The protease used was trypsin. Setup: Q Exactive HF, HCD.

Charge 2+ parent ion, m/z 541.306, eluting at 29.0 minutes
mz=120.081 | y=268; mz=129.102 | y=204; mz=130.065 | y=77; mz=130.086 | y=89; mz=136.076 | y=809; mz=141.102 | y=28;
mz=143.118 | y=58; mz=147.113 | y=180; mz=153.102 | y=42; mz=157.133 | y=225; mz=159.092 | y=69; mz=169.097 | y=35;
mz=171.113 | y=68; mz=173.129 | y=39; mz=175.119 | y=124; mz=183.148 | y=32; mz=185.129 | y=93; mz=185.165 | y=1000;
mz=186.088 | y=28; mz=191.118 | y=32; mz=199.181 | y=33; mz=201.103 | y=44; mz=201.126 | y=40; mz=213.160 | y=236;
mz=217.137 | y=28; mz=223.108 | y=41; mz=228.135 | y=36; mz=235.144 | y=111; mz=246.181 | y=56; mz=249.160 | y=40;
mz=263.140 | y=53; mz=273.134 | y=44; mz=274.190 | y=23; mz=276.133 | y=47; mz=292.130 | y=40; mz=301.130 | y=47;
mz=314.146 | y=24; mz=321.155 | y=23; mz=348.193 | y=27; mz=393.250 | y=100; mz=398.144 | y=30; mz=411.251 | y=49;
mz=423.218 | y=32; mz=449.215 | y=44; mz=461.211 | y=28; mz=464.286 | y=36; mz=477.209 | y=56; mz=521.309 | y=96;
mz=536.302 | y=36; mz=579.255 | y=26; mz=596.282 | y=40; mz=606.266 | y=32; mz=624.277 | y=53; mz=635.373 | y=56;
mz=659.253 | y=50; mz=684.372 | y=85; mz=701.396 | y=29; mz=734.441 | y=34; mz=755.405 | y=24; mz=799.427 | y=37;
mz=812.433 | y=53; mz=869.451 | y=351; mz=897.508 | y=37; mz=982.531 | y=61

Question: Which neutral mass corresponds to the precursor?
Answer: The value is 1080.597 Da, the product of (m/z − 1.00728) and 2.

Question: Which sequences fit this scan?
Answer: {"VLGGAYGAFVK": 0.99}

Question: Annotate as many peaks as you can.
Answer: [(147.113, "y1+"), (246.181, "y2+"), (393.250, "y3+"), (464.286, "y4+"), (521.309, "y5+"), (684.372, "y6+"), (755.405, "y7+"), (812.433, "y8+"), (869.451, "y9+"), (982.531, "y10+"), (213.160, "b2+"), (129.102, "y1-H2O+"), (130.086, "y1-NH3+"), (185.165, "a2+"), (143.118, "int LG-CO"), (171.113, "int LG"), (186.088, "int GGA"), (228.135, "int LGG"), (276.133, "int GAF"), (292.130, "int GAY"), (120.081, "Imm-F"), (136.076, "Imm-Y")]

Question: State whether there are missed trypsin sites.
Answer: No.

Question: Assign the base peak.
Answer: That peak, m/z 185.165, is a2+: the first 2 residues (VL), charge 1+, minus CO.

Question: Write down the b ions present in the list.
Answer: b2.

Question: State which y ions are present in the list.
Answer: y1, y2, y3, y4, y5, y6, y7, y8, y9 and y10.